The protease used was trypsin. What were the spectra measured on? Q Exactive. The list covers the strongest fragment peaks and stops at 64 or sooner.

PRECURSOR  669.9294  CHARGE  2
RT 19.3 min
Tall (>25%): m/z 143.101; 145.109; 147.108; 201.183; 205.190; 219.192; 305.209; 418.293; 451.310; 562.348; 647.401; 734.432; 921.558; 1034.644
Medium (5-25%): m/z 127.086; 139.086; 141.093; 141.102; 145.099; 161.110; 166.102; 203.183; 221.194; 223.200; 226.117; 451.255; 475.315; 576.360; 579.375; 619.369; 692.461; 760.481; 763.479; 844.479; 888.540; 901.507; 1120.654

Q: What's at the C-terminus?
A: Lysine, i.e. K.

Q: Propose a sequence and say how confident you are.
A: [iTRAQ8plex]-LGTALQK[iTRAQ8plex]
Est. probability: 99%
Close rivals: none found

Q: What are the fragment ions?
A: {"305.209": "intact tag", "418.293": "b1", "451.310": "y1", "475.315": "b2", "562.348": "y2-NH3", "576.360": "b3", "579.375": "y2", "647.401": "b4", "692.461": "y3", "760.481": "b5", "888.540": "b6", "921.558": "y6"}